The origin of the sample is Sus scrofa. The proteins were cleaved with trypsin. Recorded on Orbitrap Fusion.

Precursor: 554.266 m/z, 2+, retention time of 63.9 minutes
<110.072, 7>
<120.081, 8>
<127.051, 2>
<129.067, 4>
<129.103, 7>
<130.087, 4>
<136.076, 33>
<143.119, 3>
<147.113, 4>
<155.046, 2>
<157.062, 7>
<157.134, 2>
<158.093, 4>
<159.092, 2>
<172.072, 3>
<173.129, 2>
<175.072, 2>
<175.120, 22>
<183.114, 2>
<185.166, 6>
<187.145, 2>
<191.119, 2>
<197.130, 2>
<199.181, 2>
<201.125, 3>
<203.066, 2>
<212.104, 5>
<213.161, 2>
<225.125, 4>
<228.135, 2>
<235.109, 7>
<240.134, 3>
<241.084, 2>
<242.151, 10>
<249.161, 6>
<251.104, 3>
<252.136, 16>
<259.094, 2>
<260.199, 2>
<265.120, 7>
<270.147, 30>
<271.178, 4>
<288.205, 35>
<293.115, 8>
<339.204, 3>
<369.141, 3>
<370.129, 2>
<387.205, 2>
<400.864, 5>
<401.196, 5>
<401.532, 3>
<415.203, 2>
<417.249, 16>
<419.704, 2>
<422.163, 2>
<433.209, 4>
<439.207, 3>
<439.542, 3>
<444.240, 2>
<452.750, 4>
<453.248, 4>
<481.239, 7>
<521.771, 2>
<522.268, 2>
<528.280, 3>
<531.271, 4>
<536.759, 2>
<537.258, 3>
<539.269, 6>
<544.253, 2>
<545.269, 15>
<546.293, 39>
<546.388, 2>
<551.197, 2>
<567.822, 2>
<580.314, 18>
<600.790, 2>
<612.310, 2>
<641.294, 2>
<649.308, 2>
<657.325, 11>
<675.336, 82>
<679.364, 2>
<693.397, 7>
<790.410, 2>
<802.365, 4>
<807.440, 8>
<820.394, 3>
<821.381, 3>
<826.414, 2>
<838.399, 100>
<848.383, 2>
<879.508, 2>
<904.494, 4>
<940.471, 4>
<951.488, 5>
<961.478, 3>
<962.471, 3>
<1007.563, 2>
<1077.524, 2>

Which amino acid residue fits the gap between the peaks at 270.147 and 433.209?
Here the gap is 163.062, a match for tyrosine (Y) with its residue mass of 163.063.

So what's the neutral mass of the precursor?
First m/z − 1.00728, then × 2: 1106.517 Da.

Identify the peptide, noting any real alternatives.
(fo)-QLYEEEIR
Probability correct: 90%

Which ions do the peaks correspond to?
ion	m/z
y1	175.120
y2	288.205
y3	417.249
y4	546.293
y5	675.336
y6	838.399
y6²⁺	419.704
y7	951.488
b1	157.062
b2	270.147
b3	433.209
y1-NH3	158.093
y2-NH3	271.178
y4-H2O	528.280
y5-H2O	657.325
y6-H2O	820.394
b2-H2O	252.136
b3-H2O	415.203
a1	129.067
a2	242.151
parent-H2O²⁺	545.269
int EE-H2O	241.084
int EE	259.094
int YE-CO	265.120
int YE	293.115
immonium Y	136.076

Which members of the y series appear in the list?
y1, y2, y3, y4, y5, y6 and y7.

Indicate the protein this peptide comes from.
Keratin, type II cytoskeletal 8 (KRT4, A0A8D0U081), residues 212 to 219 (not unique: other genes encoding it, 12).

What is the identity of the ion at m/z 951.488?
Peak at m/z 951.488, assigned y7: the last 7 residues (LYEEEIR), charge 1+.